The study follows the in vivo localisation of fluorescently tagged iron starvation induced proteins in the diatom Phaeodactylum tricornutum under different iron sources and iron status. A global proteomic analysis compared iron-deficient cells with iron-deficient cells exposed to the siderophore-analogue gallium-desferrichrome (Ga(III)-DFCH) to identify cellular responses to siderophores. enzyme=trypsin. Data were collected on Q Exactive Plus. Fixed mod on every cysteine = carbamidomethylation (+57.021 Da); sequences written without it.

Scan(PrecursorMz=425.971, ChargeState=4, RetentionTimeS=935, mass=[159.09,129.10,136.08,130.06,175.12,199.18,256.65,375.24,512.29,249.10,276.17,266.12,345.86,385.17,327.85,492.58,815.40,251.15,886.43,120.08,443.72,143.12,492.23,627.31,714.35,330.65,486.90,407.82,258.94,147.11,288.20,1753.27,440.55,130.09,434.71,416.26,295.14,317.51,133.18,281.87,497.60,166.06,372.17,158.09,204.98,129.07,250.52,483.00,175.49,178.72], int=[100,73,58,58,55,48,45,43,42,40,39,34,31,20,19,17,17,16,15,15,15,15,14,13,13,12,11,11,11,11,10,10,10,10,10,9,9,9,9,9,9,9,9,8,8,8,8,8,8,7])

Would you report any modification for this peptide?
None to report.

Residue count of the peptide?
Its length is 14 residues.

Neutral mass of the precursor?
A neutral mass of 1699.855 Da follows from (m/z − 1.00728) × 4.

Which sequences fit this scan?
1. ILHQHWATSDHVTR 99%

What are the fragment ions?
ion	m/z
y1-NH3	158.09
immonium W	159.09
y1	175.12
a2	199.18
internal-LH	251.15
y4^2	256.65
internal-HQ	266.12
y2	276.17
y3	375.24
y8-H2O^2	434.71
y8^2	443.72
y12^3	492.23
y4	512.29
y5	627.31
y6	714.35
y7	815.40
y8	886.43

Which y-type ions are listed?
y1, y2, y3, y4, y5, y6, y7, y8 and y12.

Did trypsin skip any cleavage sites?
No, none.

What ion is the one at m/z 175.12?
m/z 175.12 represents y1, namely the last residue (R), charge 1+.